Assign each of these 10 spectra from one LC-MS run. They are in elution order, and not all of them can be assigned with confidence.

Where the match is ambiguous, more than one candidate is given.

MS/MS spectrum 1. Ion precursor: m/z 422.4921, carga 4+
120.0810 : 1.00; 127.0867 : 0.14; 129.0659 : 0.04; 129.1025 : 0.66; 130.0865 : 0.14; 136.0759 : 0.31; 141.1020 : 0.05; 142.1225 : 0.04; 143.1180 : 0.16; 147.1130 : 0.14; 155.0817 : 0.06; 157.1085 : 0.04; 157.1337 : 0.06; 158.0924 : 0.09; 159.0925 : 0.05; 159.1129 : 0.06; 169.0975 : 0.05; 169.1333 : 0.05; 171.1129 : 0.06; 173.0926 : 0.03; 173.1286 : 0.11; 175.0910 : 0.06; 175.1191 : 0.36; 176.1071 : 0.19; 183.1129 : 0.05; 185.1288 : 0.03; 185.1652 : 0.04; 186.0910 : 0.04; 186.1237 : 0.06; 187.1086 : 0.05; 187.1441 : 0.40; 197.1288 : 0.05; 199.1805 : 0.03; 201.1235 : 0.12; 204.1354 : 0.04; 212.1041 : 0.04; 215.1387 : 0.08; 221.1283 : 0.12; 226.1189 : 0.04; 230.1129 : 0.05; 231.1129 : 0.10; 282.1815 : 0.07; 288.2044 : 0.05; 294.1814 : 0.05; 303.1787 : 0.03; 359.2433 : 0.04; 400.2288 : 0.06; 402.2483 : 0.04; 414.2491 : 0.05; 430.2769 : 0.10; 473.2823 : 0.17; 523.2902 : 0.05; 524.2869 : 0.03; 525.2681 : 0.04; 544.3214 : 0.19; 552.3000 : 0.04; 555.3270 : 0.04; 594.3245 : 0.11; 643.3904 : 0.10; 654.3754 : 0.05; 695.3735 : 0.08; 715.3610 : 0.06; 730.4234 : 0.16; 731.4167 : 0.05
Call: RKEIYTQLSHAALR with an M+1 precursor
Match confidence: 0.50
Fragment ions: 175.1191 -> y(1), 288.2044 -> y(2), 359.2433 -> y(3), 430.2769 -> y(4), 654.3754 -> y(6), 414.2491 -> b(3), 157.1085 -> y(1)-H2O, 158.0924 -> y(1)-NH3, 136.0759 -> Imm-Y

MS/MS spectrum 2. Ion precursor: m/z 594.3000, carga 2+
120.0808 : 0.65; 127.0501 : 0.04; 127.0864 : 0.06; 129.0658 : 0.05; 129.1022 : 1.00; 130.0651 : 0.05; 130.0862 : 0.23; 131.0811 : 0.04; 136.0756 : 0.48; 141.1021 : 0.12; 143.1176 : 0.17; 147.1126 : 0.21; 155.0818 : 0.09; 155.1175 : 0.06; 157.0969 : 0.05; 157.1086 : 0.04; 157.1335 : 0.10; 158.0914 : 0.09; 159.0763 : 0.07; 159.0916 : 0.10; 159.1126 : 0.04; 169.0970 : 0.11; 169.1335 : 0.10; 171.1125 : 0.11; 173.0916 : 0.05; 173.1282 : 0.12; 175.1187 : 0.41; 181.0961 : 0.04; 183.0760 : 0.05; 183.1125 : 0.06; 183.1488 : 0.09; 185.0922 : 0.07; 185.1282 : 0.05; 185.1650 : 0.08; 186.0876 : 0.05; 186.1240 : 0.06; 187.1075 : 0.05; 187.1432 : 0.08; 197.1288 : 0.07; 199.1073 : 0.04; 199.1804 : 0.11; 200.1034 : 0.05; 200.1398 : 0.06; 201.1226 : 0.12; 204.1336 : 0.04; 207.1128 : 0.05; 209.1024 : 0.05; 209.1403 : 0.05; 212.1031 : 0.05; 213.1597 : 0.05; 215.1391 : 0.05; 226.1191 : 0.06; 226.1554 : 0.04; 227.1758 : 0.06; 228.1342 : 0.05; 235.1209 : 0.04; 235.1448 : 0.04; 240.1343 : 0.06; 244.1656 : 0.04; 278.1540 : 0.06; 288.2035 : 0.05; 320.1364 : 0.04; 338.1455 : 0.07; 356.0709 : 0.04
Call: unassigned

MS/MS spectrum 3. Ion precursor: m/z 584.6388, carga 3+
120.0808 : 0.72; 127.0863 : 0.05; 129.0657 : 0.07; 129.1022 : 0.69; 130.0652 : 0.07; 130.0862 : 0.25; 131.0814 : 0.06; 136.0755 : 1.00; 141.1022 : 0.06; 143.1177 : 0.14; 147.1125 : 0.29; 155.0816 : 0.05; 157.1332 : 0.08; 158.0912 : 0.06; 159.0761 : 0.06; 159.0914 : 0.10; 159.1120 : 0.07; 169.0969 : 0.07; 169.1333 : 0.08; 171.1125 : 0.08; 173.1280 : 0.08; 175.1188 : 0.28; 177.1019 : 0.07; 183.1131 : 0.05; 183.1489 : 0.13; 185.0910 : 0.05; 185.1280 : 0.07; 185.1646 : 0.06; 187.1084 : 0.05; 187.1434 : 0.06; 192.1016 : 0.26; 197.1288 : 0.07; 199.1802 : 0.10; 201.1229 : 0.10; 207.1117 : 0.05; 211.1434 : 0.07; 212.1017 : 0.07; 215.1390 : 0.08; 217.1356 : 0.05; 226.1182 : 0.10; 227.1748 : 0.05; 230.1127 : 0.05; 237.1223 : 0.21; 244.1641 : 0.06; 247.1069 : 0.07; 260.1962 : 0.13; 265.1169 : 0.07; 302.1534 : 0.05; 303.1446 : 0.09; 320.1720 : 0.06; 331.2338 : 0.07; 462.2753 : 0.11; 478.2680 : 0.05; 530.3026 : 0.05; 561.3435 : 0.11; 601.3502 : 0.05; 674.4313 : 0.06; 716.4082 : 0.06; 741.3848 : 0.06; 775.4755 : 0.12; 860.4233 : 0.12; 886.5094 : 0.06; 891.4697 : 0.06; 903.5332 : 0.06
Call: YRPIAGSDPQQFMLK with an M+1 precursor
Match confidence: 0.85
PTMs: none | Order not fixed by the main ion series: Y1-R2, P3-I4, G6-D8, P9-M13
Fragment ions: 147.1125 -> y(1), 260.1962 -> y(2), 891.4697 -> y(7), 320.1720 -> b(2), 530.3026 -> b(4), 601.3502 -> b(5), 860.4233 -> b(8), 129.1022 -> y(1)-H2O, 130.0862 -> y(1)-NH3, 303.1446 -> b(2)-NH3, 120.0808 -> Imm-F, 136.0755 -> Imm-Y

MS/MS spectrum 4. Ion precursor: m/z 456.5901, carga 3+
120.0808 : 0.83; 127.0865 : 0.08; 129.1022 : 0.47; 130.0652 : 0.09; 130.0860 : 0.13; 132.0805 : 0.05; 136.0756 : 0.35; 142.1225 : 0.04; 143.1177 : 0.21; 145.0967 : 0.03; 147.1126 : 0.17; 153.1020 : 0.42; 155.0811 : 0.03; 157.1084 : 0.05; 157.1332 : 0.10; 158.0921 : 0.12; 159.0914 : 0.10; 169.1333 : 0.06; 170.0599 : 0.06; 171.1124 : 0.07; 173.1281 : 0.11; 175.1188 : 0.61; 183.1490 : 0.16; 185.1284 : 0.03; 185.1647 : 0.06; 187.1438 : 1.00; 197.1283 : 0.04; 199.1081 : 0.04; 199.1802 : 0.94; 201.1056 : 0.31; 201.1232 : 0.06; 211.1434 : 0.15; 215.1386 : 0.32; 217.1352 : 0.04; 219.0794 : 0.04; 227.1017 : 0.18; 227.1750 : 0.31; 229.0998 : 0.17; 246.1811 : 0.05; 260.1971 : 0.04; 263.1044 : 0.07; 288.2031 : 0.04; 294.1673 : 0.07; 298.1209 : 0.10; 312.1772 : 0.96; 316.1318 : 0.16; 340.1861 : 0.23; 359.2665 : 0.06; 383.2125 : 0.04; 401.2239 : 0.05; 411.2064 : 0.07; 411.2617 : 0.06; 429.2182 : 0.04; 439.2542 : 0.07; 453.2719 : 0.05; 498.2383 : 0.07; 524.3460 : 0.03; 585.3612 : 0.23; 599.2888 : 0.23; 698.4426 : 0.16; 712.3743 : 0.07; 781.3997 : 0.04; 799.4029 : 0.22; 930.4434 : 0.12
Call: LILPMSLTADHR with an M+1 precursor
Match confidence: 0.99
PTMs: none | Order not fixed by the main ion series: L3-P4, A9-D10
Fragment ions: 175.1188 -> y(1), 312.1772 -> y(2), 498.2383 -> y(4), 599.2888 -> y(5), 712.3743 -> y(6), 799.4029 -> y(7), 930.4434 -> y(8), 227.1750 -> b(2), 157.1084 -> y(1)-H2O, 158.0921 -> y(1)-NH3, 294.1673 -> y(2)-H2O, 781.3997 -> y(7)-H2O, 199.1802 -> a(2), 298.1209 -> PMS-H2O internal, 316.1318 -> PMS internal, 429.2182 -> LPMS internal

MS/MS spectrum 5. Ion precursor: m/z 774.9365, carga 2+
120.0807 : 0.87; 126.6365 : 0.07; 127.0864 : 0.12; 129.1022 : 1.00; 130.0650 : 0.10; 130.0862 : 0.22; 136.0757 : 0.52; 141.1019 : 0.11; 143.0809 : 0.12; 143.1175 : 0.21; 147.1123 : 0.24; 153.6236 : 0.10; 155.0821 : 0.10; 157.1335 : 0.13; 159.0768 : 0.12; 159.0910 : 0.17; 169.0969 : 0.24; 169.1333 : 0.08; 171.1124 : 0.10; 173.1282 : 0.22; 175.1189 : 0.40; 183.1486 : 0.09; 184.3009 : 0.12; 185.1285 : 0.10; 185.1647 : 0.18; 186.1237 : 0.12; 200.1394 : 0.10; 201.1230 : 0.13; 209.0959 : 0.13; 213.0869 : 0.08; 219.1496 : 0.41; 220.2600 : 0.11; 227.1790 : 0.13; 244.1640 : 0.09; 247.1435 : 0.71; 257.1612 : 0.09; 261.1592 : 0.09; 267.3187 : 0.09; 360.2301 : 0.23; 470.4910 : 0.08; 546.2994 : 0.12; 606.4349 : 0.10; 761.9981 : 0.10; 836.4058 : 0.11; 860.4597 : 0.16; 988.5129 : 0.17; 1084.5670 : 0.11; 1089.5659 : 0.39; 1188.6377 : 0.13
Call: VFLVTGAGSGLGAATAR with an M+1 precursor
Match confidence: 0.90
PTMs: none | Order not fixed by the main ion series: V1-F2, G6-A7, G8-L11, G12-A16
Fragment ions: 175.1189 -> y(1), 546.2994 -> y(6), 860.4597 -> y(10), 988.5129 -> y(12), 1089.5659 -> y(13), 1188.6377 -> y(14), 247.1435 -> b(2), 360.2301 -> b(3), 219.1496 -> a(2), 120.0807 -> Imm-F

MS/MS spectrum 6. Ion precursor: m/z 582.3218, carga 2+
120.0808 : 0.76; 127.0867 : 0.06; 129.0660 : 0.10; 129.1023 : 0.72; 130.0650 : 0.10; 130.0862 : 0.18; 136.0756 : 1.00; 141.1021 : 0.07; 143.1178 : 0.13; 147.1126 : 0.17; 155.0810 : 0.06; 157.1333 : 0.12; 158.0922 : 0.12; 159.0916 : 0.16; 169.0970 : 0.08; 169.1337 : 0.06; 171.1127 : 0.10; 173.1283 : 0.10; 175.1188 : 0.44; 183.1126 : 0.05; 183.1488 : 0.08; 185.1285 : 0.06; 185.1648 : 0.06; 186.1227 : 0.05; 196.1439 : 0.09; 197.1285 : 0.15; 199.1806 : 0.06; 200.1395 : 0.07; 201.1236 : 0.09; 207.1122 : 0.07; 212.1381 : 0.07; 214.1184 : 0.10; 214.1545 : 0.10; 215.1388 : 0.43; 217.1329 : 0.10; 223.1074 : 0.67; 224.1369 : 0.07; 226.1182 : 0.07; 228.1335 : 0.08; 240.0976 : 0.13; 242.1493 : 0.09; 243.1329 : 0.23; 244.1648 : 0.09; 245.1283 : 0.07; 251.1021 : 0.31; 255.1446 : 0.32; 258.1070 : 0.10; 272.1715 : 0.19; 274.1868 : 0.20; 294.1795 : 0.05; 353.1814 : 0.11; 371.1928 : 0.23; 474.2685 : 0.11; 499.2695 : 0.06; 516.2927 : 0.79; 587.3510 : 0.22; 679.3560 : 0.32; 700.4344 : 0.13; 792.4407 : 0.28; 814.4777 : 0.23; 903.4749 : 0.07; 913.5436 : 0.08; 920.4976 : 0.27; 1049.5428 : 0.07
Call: IEQLYPFPR with an M+1 precursor
Match confidence: 0.99
PTMs: none | Order not fixed by the main ion series: P6-F7
Fragment ions: 175.1188 -> y(1), 272.1715 -> y(2), 516.2927 -> y(4), 679.3560 -> y(5), 792.4407 -> y(6), 920.4976 -> y(7), 1049.5428 -> y(8), 243.1329 -> b(2), 371.1928 -> b(3), 158.0922 -> y(1)-NH3, 255.1446 -> y(2)-NH3, 499.2695 -> y(4)-NH3, 903.4749 -> y(7)-NH3, 353.1814 -> b(3)-H2O, 215.1388 -> a(2), 214.1545 -> QL-CO internal, 217.1329 -> PF-CO internal, 240.0976 -> EQ-H2O internal, 242.1493 -> QL internal, 245.1283 -> PF internal, 258.1070 -> EQ internal, 120.0808 -> Imm-F, 136.0756 -> Imm-Y

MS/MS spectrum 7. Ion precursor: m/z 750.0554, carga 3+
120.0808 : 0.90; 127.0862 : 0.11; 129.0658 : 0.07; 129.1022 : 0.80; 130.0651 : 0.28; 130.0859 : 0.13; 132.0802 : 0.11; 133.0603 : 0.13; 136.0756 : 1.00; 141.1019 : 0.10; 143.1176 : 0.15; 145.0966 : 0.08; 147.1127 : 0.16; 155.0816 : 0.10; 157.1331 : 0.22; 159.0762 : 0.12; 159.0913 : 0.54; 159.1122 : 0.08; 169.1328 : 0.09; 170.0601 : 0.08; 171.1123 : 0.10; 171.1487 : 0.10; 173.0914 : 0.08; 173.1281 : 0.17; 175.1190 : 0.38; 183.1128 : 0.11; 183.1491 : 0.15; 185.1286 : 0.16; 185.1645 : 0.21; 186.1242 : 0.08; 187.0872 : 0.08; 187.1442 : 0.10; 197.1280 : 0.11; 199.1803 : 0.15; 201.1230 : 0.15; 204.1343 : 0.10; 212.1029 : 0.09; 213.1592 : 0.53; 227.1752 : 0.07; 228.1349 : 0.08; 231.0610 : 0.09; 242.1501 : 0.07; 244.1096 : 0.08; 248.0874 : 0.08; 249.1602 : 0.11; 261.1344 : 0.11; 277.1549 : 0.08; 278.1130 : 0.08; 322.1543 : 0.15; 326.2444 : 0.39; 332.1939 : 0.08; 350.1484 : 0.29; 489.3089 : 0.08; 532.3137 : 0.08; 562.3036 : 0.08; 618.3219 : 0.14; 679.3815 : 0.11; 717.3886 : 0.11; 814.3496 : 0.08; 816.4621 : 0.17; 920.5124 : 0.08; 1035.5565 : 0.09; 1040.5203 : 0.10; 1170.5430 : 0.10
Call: GPGMERADLLTAN[Deamidated]GAIFTVQGK with an M+1 precursor
Match confidence: 0.90
PTMs: deamidation on N13 | Order not fixed by the main ion series: G1-P2, M4-D8, T11-A12, G14-I16, T18-V19
Fragment ions: 147.1127 -> y(1), 204.1343 -> y(2), 332.1939 -> y(3), 532.3137 -> y(5), 679.3815 -> y(6), 920.5124 -> y(9), 1035.5565 -> y(10), 155.0816 -> b(2), 212.1029 -> b(3), 814.3496 -> b(8), 1040.5203 -> b(10), 129.1022 -> y(1)-H2O, 130.0859 -> y(1)-NH3, 186.1242 -> y(2)-H2O, 127.0862 -> a(2), 120.0808 -> Imm-F

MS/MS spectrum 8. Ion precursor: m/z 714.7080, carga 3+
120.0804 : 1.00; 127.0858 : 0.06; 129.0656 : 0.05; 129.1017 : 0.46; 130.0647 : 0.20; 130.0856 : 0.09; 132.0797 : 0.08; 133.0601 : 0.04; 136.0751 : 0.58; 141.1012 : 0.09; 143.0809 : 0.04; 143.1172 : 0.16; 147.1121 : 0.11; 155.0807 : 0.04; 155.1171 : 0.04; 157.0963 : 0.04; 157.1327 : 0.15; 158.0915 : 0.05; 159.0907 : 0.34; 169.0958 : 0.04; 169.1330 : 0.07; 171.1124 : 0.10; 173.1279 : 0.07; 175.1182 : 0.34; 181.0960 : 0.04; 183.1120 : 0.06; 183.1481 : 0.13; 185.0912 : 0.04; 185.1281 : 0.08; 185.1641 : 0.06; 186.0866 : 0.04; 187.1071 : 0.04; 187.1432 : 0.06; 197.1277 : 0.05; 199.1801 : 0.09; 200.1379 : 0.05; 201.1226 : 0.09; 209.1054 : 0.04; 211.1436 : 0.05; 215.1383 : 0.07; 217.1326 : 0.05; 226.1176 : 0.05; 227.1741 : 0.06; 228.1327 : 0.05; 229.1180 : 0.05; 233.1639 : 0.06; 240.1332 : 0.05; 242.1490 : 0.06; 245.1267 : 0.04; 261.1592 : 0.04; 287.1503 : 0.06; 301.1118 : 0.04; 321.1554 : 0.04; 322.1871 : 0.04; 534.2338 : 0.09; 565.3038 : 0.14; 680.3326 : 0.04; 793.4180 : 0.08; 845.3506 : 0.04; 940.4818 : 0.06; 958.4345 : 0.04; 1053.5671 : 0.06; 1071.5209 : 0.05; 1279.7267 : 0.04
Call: FRDDGRDILLFIDNIYR with an M+1 precursor
Match confidence: 0.99
PTMs: none | Order not fixed by the main ion series: F1-D4, G5-D7, N14-Y16
Fragment ions: 175.1182 -> y(1), 565.3038 -> y(4), 680.3326 -> y(5), 793.4180 -> y(6), 940.4818 -> y(7), 1053.5671 -> y(8), 1279.7267 -> y(10), 534.2338 -> b(4), 158.0915 -> y(1)-NH3, 321.1554 -> y(2)-NH3, 287.1503 -> b(2)-NH3, 845.3506 -> b(7)-NH3, 958.4345 -> b(8)-NH3, 1071.5209 -> b(9)-NH3, 199.1801 -> IL-CO internal, 200.1379 -> NI-CO internal, 201.1226 -> DI-CO internal, 227.1741 -> IL internal, 228.1327 -> NI internal, 229.1180 -> DI internal, 233.1639 -> LF-CO internal, 261.1592 -> LF internal, 120.0804 -> Imm-F, 136.0751 -> Imm-Y

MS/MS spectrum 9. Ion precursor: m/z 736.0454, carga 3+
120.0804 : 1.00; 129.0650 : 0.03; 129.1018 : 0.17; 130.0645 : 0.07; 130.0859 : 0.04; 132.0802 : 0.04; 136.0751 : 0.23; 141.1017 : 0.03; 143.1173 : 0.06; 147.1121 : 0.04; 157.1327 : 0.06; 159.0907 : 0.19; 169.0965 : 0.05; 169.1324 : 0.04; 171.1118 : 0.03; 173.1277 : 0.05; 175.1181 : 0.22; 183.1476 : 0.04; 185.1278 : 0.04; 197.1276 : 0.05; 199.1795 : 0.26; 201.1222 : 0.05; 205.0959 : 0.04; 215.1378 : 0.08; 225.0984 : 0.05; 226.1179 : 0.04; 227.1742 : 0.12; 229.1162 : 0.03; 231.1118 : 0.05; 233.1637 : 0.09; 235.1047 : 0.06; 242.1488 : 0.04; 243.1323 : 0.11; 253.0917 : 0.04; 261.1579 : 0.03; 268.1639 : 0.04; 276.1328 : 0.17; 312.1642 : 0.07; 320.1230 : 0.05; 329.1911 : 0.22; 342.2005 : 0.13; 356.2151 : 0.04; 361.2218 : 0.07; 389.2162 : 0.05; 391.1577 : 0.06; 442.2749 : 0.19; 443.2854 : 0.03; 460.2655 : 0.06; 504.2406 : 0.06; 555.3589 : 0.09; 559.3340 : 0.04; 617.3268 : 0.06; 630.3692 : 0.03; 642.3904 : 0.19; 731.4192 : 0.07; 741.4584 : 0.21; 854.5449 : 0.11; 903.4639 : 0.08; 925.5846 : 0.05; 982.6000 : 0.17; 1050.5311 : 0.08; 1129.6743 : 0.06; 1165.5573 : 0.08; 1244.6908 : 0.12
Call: AGFIELLASHDFGDTAVWVR with an M+2 precursor
Match confidence: 0.99
PTMs: none | Order not fixed by the main ion series: A1-G2, E5-H10, G13-D14, W18-V19
Fragment ions: 175.1181 -> y(1), 460.2655 -> y(3), 559.3340 -> y(4), 630.3692 -> y(5), 731.4192 -> y(6), 903.4639 -> y(8), 1050.5311 -> y(9), 1165.5573 -> y(10), 129.0650 -> b(2), 276.1328 -> b(3), 389.2162 -> b(4), 361.2218 -> a(4), 320.1230 -> DFG internal, 356.2151 -> IEL internal, 120.0804 -> Imm-F, 159.0907 -> Imm-W

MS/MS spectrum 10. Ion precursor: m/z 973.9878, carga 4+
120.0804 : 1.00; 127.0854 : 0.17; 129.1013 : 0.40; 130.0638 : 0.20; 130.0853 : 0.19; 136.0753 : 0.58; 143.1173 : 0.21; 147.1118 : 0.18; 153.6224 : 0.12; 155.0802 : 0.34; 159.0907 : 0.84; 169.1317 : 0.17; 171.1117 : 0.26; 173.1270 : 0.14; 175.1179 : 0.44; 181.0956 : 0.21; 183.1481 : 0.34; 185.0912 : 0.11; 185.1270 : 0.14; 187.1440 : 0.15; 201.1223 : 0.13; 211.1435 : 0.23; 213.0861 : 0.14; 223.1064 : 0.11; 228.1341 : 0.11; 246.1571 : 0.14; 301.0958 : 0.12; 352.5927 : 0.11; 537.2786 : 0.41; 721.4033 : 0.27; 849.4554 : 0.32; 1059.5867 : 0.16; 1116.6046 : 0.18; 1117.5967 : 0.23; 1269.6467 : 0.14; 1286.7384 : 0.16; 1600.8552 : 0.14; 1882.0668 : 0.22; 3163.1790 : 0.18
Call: GISSYPHPWLMPDFWQFPTVSMGLGPIQAIYQAR with an M+2 precursor
Match confidence: 0.90
PTMs: none | Order not fixed by the main ion series: G1-I2, S3-M22, G23-L24, P26-I27, A29-I30, Y31-Q32
Fragment ions: 175.1179 -> y(1), 246.1571 -> y(2), 537.2786 -> y(4), 721.4033 -> y(6), 849.4554 -> y(7), 1059.5867 -> y(9), 1116.6046 -> y(10), 1286.7384 -> y(12), 171.1117 -> b(2), 143.1173 -> a(2), 127.0854 -> GP-CO internal, 155.0802 -> GP internal, 173.1270 -> IS-CO internal, 183.1481 -> PI-CO internal, 185.0912 -> PD-CO internal, 185.1270 -> AI internal, 201.1223 -> IS internal, 211.1435 -> PI internal, 213.0861 -> PD internal, 228.1341 -> GLG internal, 120.0804 -> Imm-F, 136.0753 -> Imm-Y, 159.0907 -> Imm-W

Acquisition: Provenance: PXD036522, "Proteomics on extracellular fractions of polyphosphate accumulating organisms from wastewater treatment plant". An enrichment culture of polyphosphate accumulating organisms (dominated by Ca. Accumulibacter and Dechloromonas) was grown in an anaerobic-aerobic sequencing batch reactor simulating enhanced biological phosphate removal. The carbon source was switched to uniformly 13C-labelled acetate for 32 cycles (8 days), and biomass was sampled at the end of aerobic phases to follow 13C incorporation into extracellular polymeric substance proteins and estimate protein turnover. Recorded for this sample: organism: polyphosphate accumulating organism enrichment (Ca. Accumulibacter, Dechloromonas); material: extracellular polymeric substances of enrichment biomass; treatment: 13C-acetate labelling; medium: mineral medium with acetate and yeast extract; setting: anaerobic-aerobic sequencing batch reactor, end of aerobic phase; extract: alkaline EPS extraction (0.1 M NaOH, 80 °C). For digestion, trypsin was used. Instrument: Q Exactive; fragmentation: HCD.